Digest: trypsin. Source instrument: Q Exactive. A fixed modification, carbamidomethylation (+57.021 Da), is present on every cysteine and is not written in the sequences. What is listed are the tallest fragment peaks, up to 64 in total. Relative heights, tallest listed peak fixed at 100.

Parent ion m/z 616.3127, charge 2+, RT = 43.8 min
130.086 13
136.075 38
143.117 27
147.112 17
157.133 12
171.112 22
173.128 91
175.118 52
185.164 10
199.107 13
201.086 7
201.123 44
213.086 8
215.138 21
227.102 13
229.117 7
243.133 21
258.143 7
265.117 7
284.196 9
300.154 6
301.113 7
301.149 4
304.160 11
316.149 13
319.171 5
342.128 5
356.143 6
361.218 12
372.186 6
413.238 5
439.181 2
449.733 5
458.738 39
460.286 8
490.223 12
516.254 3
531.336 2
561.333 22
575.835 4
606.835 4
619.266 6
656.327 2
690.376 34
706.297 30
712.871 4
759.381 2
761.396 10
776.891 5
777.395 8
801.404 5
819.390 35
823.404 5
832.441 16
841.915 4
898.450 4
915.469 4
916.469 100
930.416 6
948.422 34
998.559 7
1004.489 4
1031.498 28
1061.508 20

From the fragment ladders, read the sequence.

For precursor m/z 616.3127 and charge 2+: neutral mass 1230.611 Da.

y series | from C-terminus | start H2O + H+ (19.018):
y1 175.118: +156.100 = R
y2 304.160: +129.042 = E
y? 490.223: +186.063 = possibly W, or A + D, or E + G (order not shown)
y? 619.266: +129.043 = perhaps E
y? 706.297: +87.031 = S
y? 948.422: +242.125 = possibly E + L/I, or K + N (order not shown)
y? 1061.508: +113.086 = L/I
Gap from the last y ion to MH+: 170.11 = possibly A + V, or G + L/I (order not shown)

We read the b series from the N-terminus, starting from a proton (1.007):
b2 171.112: +170.105 = possibly A + V, or G + L/I (order not shown)
b3 284.196: +113.084 = L/I
b4 413.238: +129.042 = E

Across the two ladders, b 413.238 to the complement of y 706.297: 113.09 = L/I

Result: [170.105 Da]LELS[129.043 Da][186.063 Da]ER, incomplete where a mass is shown. Any L could be I.

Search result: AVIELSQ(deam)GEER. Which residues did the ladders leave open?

The gap of 170.105 is AV, calculated 170.106.
The gap of 129.043 is Q(deam), calculated 129.043.
The gap of 186.063 is GE, calculated 186.064.
Total: 1230.609 Da calculated, 1230.611 Da from the precursor.

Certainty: 99%
Labelled peaks:
- y1+, 175.118
- y2+, 304.160
- y4+, 490.223
- y5+, 619.266
- y6+, 706.297
- y8+, 948.422
- y9+, 1061.508
- b2+, 171.112
- b3+, 284.196
- b4+, 413.238
- y8-H2O+, 930.416
- a2+, 143.117